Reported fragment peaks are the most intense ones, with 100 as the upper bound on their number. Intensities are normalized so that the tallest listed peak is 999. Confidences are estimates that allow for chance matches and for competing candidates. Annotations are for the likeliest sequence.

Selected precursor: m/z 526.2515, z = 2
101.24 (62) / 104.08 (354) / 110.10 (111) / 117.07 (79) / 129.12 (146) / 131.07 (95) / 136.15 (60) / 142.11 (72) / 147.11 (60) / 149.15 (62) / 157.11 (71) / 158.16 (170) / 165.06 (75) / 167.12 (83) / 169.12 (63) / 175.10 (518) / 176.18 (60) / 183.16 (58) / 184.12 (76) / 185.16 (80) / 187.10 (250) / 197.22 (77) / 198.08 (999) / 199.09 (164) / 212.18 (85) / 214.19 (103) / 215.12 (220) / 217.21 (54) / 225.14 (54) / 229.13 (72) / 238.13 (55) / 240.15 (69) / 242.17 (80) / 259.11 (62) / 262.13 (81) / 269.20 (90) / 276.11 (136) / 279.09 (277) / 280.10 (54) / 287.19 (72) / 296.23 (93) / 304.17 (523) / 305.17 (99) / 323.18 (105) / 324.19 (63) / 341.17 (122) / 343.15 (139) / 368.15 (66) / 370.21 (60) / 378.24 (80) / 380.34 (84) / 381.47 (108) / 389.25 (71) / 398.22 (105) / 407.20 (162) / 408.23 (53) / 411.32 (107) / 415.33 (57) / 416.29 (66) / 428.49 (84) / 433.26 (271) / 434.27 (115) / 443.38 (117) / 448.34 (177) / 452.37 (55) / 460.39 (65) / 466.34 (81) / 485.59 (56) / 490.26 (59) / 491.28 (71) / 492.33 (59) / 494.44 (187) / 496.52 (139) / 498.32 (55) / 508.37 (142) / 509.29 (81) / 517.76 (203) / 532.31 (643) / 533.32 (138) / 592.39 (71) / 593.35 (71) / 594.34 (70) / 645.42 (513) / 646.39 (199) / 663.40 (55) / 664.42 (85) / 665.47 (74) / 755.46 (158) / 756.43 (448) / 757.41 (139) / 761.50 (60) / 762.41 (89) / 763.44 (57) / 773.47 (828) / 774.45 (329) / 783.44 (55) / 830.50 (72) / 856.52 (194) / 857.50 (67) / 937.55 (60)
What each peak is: 175.10 [y1], 304.17 [y2], 433.26 [y3], 532.31 [y4], 645.42 [y5], 323.18 [y5 2+], 773.47 [y6], 279.09 [b2], 407.20 [b3], 157.11 [y1-H2O], 158.16 [y1-NH3], 287.19 [y2-NH3], 415.33 [y3-H2O], 416.29 [y3-NH3], 755.46 [y6-H2O], 756.43 [y6-NH3], 389.25 [b3-H2O], 408.23 [b3 M+1], 533.32 [y4 M+1], 646.39 [y5 M+1], 757.41 [y6-NH3 M+1], 774.45 [y6 M+1]
Match: MM(+15.99)QIVEER (55%); alternatively M(+15.99)MQIVEER (45%)
Source protein: RNA-editing substrate-binding complex 8 protein HEAT repeats domain-containing protein (Tb10.6k15.0150, Q389W4) | Protein's organism: Trypanosoma brucei

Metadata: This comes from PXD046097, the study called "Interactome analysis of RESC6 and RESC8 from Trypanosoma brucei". The sample was obtained from Trypanosoma brucei. Sample conditions: strain: procyclic form 29-13; material: mitochondrial extract; extract: streptavidin pulldown of biotinylated proteins; genotype: RESC8-TurboID, RESC14 RNAi. The proteins were cleaved with trypsin. Instrument and fragmentation method: Orbitrap Fusion Lumos, HCD. MS2 resolution: low (0.5 m/z tolerance).